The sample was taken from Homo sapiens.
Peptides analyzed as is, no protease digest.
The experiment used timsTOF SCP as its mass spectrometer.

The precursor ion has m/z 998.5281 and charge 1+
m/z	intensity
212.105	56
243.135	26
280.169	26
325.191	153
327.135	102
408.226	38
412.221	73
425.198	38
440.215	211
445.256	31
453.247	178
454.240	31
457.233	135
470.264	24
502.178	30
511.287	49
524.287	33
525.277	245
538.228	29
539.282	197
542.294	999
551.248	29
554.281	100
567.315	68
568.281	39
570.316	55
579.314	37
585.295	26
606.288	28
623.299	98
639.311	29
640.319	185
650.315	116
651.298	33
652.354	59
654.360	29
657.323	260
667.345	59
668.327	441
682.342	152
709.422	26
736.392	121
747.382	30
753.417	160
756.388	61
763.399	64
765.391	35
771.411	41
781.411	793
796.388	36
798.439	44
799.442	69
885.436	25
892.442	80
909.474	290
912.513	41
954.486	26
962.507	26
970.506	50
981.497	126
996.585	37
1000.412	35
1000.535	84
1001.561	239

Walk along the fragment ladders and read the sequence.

The precursor appears at m/z 998.5281 with charge 1+; its neutral mass is 997.521 Da.

y series, C-terminal end first, starting from the mass of water plus a proton (19.018):
y(n) 542.294: +523.276 = unidentified residues
y(n) 657.323: +115.029 = D
y(n) 756.388: +99.065 = V
y(n) 885.436: +129.048 = E
From the last y ion to the whole peptide (MH+): 113.09 = L/I

Reading from the N-terminal end, the b series starts at a proton (1.007):
b2 243.135: +242.128 = possibly E + L/I, or K + N (order not shown)
b4 457.233: +214.098 = possibly D + V (order not shown)
b5 554.281: +97.048 = P
b6 668.327: +114.046 = N
b7 781.411: +113.084 = L/I
b8 909.474: +128.063 = Q
Between the last b ion and the whole peptide (MH+ - H2O): 71.04 = A

LEVDPNIQA is the matched peptide, and its calculated mass is 997.508 Da. The ladders do not distinguish L from I.

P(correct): 99%
Fragment assignments: 212.105 (int. PN) | 243.135 (b2) | 325.191 (int. PNI) | 327.135 (int. DPN) | 440.215 (int. DPNI) | 453.247 (int. PNIQ) | 457.233 (b4) | 525.277 (y5-NH3) | 542.294 (y5) | 554.281 (b5) | 639.311 (y6-H2O) | 650.315 (b6-H2O) | 651.298 (b6-NH3) | 657.323 (y6) | 668.327 (b6) | 753.417 (a7) | 756.388 (y7) | 763.399 (b7-H2O) | 781.411 (b7) | 885.436 (y8) | 892.442 (b8-NH3) | 909.474 (b8) | 981.497 (p-NH3)